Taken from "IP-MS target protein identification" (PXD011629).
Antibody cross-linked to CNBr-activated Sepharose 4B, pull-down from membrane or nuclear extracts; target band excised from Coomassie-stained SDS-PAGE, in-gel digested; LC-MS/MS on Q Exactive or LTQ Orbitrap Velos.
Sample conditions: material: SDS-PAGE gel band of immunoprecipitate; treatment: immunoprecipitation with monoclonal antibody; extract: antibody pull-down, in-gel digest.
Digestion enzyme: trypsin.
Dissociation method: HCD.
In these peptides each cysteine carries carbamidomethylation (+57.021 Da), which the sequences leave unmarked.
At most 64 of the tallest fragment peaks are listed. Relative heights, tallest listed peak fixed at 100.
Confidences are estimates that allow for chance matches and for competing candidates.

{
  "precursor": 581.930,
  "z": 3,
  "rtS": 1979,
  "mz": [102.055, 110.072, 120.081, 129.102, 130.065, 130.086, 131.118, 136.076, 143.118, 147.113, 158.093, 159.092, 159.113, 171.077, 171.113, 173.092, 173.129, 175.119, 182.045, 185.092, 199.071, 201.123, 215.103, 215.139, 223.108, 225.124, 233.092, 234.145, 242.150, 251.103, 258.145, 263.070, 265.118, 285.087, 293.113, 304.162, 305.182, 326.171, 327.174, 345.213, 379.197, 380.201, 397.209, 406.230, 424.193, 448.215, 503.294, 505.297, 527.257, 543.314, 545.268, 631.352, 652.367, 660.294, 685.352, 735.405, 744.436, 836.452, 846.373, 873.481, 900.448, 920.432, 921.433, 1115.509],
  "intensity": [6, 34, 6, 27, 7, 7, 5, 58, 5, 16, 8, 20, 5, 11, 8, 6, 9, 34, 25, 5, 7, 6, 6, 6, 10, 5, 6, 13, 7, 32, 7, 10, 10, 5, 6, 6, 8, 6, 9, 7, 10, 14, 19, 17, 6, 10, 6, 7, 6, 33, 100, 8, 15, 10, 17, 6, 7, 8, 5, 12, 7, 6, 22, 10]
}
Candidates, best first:
  LGGEAHSM(+15.99)VWDPSGER [0.90]
PTMs: oxidation on M8; Calculated mass: 1742.7682 Da; Matched intensity: 32%; Backbone bonds with an ion: 7 of 15; Protein match: Aladin (AAAS, Q9NRG9); Protein positions: 395-410; Measured neutral mass: 1742.768 Da
Explained peaks:
175.12	y1
304.16	y2
448.22	y4
545.27	y5
660.29	y6
846.37	y7
171.11	b2
158.09	y1-NH3
527.26	y5-H2O
1115.51	y10-CH4SO
143.12	a2
102.06	immonium E
110.07	immonium H
159.09	immonium W
Likely interfering peptide: DM(+15.99)TM(+15.99)FVTASK [z=2] - y1 147.11, y2 234.15, b2 263.07, y3 305.18, y4 406.23, y5 505.30, y6 652.37, y8 900.45